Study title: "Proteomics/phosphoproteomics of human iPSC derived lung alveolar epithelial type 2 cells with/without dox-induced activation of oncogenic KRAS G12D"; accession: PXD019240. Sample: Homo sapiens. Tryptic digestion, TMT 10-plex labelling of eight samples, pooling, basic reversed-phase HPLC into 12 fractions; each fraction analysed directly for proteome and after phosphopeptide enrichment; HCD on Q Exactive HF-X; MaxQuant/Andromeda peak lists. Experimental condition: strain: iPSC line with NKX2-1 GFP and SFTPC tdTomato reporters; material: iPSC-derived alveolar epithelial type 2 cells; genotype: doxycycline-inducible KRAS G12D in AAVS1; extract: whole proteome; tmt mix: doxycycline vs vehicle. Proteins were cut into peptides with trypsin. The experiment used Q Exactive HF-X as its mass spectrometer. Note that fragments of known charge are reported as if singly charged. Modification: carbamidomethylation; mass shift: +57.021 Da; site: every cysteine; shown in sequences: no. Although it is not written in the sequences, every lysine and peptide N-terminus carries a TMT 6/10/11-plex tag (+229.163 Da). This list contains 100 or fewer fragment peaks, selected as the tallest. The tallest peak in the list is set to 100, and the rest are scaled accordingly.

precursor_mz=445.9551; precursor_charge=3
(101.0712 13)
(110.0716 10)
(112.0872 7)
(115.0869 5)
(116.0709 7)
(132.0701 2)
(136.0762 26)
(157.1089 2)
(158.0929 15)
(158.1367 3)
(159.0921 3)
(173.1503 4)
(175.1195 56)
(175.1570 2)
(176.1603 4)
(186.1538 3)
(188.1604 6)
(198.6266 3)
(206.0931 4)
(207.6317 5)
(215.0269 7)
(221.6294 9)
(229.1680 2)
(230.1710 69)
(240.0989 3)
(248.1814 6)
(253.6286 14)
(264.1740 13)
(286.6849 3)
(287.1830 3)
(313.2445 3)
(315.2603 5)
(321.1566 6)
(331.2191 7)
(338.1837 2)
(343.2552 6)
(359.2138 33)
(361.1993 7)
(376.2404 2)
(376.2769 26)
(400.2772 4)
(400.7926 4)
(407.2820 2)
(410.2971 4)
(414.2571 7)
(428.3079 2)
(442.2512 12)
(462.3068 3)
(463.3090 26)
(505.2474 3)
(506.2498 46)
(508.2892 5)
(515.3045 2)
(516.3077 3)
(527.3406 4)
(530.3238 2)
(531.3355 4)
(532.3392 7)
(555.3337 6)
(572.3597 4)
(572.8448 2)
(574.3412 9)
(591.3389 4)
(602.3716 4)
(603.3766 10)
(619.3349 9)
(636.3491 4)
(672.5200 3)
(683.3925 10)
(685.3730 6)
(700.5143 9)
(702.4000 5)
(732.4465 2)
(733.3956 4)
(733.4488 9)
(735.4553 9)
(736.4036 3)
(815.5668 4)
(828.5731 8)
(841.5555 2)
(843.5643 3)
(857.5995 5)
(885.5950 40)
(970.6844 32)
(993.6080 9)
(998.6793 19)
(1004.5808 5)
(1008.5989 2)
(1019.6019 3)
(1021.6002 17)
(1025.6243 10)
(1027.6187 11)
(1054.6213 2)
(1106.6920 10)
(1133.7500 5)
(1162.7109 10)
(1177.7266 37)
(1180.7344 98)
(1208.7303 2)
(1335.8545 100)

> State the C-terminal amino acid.
Residue: arginine (R).

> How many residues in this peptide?
It contains 7 residues.

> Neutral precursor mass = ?
1334.843 Da, found by subtracting 1.00728 from the m/z and multiplying the difference by 3.

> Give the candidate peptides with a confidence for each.
LKQGLYR
Confidence in the match: confident
Alternative assignments: none close

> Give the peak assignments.
y1 (175.1195), y2 (338.1837), y4 (508.2892), y5 (636.3491), y6 (993.6080), b1 (343.2552), b2 (700.5143), b3 (828.5731), b4 (885.5950), b5 (998.6793), y1-H2O (157.1089), y1-NH3 (158.0929), y2-NH3 (321.1566), a1 (315.2603), a2 (672.5200), a4 (857.5995), a5 (970.6844), parent (1335.8545), imm. Q (101.0712), imm. R-NH3 (112.0872), imm. Y (136.0762), whole tag (230.1710)

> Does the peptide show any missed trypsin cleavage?
The count is 1, after K2.

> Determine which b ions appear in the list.
b1, b2, b3, b4 and b5.